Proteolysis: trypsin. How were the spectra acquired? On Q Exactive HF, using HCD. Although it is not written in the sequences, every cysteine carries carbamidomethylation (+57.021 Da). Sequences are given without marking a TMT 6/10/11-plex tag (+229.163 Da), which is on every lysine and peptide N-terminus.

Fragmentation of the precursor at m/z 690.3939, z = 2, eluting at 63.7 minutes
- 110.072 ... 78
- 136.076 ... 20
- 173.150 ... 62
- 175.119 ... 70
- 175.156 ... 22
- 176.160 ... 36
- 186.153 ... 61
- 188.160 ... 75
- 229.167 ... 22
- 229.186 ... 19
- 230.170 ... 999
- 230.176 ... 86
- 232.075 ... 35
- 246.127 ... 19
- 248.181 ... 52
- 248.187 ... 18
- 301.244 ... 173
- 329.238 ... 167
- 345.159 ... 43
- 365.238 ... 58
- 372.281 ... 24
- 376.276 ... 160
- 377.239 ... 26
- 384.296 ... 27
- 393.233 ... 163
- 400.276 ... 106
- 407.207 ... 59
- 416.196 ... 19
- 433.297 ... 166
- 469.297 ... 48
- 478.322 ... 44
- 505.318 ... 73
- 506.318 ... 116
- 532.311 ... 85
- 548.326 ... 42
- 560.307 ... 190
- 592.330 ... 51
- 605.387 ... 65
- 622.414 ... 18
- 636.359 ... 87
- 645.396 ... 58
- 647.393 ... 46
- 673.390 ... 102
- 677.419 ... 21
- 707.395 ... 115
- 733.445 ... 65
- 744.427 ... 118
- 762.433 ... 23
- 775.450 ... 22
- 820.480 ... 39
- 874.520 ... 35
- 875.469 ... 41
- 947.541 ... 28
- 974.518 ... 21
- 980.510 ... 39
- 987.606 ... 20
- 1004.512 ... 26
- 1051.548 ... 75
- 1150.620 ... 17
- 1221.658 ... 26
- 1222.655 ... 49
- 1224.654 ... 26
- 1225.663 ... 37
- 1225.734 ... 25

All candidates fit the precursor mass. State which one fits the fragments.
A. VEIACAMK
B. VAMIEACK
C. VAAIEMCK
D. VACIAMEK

Candidate D: VACIAMEK.

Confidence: 99%
Peak labels: 230.170: whole tag, 560.307: b3, 301.244: a1, 329.238: b1, 376.276: y1, 744.427: b5, 707.395: y4, 400.276: b2, 673.390: b4, 636.359: y3, 532.311: a3, 1051.548: y7, 505.318: y2, 645.396: a4, 345.159: internal ACI, 875.469: b6, 820.480: y5, 980.510: y6, 1004.512: b7, 372.281: a2, 416.196: internal ACIA
Looks chimeric with: FTNIGPDTMR, charge 2, m/z 690.86; its peaks: 175.119: y1, 407.207: y3, 592.330: b3, 762.433: b5, 974.518: b7